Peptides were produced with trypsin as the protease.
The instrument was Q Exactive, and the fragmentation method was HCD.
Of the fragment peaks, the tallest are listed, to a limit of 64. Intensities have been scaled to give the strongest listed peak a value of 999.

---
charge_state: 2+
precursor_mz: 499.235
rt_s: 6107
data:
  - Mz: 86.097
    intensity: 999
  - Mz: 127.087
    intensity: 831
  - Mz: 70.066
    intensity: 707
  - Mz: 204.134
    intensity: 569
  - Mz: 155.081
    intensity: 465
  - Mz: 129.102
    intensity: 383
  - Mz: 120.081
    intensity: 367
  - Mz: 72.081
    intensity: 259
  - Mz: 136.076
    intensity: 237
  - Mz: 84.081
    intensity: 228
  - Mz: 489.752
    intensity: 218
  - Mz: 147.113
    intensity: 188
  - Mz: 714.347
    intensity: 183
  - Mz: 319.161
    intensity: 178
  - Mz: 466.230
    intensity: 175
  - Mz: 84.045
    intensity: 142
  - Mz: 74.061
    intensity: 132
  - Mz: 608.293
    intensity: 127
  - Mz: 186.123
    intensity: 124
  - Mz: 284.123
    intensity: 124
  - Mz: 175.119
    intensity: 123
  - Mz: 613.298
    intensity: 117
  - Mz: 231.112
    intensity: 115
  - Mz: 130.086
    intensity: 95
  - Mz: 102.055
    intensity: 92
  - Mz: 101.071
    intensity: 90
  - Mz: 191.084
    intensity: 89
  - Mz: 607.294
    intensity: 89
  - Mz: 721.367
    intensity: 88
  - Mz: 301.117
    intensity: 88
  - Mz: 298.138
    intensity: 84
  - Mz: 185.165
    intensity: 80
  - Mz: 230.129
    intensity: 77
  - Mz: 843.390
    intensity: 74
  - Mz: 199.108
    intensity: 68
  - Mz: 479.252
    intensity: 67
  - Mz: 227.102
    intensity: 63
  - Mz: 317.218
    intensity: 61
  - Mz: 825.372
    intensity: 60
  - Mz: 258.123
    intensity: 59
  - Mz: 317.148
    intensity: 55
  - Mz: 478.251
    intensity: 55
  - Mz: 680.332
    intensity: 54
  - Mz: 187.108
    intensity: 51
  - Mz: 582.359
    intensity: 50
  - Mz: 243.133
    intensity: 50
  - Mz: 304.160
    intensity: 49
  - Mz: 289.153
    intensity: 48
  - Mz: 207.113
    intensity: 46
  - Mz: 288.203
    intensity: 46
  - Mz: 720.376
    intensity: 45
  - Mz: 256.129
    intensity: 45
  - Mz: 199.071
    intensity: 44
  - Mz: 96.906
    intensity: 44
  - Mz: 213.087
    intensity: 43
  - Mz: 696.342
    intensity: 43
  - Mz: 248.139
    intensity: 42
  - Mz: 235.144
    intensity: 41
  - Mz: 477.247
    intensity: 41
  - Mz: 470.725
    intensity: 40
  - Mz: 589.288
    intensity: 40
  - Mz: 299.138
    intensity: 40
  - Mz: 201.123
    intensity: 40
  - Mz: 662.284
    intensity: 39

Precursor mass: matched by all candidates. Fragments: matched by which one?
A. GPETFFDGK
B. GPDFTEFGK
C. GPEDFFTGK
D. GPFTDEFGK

The peptide is GPETFFDGK (A). Match counts for b and y ions: 10 for A, 5 for B, 7 for C and 6 for D.

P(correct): 99%
Fragment annotation: {"70.066": "immonium P", "74.061": "immonium T", "84.045": "immonium E-18", "84.081": "immonium K-17", "102.055": "immonium E", "120.081": "immonium F", "127.087": "a(2)", "129.102": "y(1)-18", "130.086": "y(1)-17", "147.113": "y(1)", "155.081": "b(2)", "186.123": "y(2)-18", "187.108": "y(2)-17", "199.108": "PE-28 internal", "204.134": "y(2)", "227.102": "PE internal", "256.129": "a(3)", "284.123": "b(3)", "319.161": "y(3)", "466.230": "y(4)", "470.725": "y(8)^2+", "613.298": "y(5)", "696.342": "y(6)-18", "714.347": "y(6)", "825.372": "y(7)-18", "843.390": "y(7)"}